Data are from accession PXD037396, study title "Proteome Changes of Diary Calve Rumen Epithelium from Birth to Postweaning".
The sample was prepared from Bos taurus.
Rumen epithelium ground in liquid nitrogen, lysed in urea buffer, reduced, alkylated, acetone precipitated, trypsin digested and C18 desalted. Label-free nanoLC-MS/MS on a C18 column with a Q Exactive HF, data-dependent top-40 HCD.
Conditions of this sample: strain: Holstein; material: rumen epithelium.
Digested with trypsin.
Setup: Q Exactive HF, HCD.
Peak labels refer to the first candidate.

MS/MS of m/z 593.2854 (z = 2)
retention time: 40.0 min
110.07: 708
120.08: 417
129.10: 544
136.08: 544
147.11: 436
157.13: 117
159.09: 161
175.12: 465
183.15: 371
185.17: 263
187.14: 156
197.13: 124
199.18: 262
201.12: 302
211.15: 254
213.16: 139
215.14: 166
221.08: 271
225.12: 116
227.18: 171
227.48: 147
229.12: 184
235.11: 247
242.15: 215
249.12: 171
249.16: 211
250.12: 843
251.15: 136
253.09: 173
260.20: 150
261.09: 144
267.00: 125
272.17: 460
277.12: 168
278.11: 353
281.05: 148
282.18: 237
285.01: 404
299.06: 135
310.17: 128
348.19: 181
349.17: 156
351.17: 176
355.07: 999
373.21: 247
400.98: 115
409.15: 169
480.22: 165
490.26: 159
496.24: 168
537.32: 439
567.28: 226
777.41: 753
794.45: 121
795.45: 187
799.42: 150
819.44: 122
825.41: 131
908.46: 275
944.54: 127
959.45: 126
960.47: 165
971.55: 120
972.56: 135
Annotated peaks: 147.11 is y1 +K | 349.17 is y3 +SD | 496.24 is y4 +F | 567.28 is y5 +A | 777.41 is y7 +PL | 908.46 is y8 +M | 278.11 is b2 +NY | 409.15 is b3 +M | 129.10 is y1-H2O | 261.09 is b2-NH3 | 250.12 is a2 | 282.18 is internal-PLA | 120.08 is F immonium | 136.08 is Y immonium
Ranking:
1. NYMPLAFSDK 99%
Mods: none
Molecular formula: C54H80N12O16S
Bonds covered: 6 of 9
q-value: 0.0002
Protein's organism: Bos taurus
Precursor neutral mass: 1184.556 Da
Residues the ladder does not order: N1-Y2, P4-L5, S8-D9